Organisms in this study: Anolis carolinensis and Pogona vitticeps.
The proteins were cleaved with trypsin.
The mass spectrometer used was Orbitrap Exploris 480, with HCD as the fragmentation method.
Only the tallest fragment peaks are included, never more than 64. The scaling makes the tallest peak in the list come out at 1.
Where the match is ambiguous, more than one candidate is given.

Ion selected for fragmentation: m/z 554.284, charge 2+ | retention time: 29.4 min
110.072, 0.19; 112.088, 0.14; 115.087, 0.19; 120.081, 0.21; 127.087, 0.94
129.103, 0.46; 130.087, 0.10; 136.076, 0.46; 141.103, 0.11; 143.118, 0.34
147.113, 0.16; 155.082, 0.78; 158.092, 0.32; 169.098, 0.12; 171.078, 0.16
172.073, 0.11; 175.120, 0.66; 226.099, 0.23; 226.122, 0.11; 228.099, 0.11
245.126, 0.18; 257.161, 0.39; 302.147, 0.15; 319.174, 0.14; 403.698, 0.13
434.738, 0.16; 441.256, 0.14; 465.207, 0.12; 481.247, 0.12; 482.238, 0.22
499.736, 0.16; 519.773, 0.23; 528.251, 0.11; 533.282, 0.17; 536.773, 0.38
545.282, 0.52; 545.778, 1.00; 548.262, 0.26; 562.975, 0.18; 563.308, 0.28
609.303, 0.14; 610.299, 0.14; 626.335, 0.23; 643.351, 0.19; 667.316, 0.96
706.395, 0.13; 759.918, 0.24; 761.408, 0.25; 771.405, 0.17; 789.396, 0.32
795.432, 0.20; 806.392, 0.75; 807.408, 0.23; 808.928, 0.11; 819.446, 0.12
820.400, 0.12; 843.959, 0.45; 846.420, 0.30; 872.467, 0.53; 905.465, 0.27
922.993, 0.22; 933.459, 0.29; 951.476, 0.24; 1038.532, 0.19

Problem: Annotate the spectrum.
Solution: y1 at 175.120, y3 at 319.174, y4 at 482.238, y5 at 610.299, y6 at 667.316, b3 at 172.073, b5 at 441.256, b7 at 626.335, b8 at 789.396, b9 at 846.420, b10 at 933.459, y1-NH3 at 158.092, y2-NH3 at 245.126, y3-NH3 at 302.147, y4-NH3 at 465.207, y7-NH3 at 806.392, y7-NH3++ at 403.698, b6-NH3 at 481.247, b7-NH3 at 609.303, a8 at 761.408, a10 at 905.465, precursor-H2O++ at 545.282, precursor-NH3++ at 545.778, immonium R-NH3 at 112.088, immonium Y at 136.076

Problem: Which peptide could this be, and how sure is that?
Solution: {"GGGIRGQYGSR": "good"}

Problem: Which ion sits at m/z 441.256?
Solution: The ion observed at m/z 441.256 is b5. It represents the first 5 residues (GGGIR), charge 1+.

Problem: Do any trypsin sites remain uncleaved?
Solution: Missed after R5; count 1.

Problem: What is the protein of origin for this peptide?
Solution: Keratin, type II cytoskeletal cochleal-like (LOC110090297, A0A6J0VFV2, Pogona vitticeps), residues 42 to 52.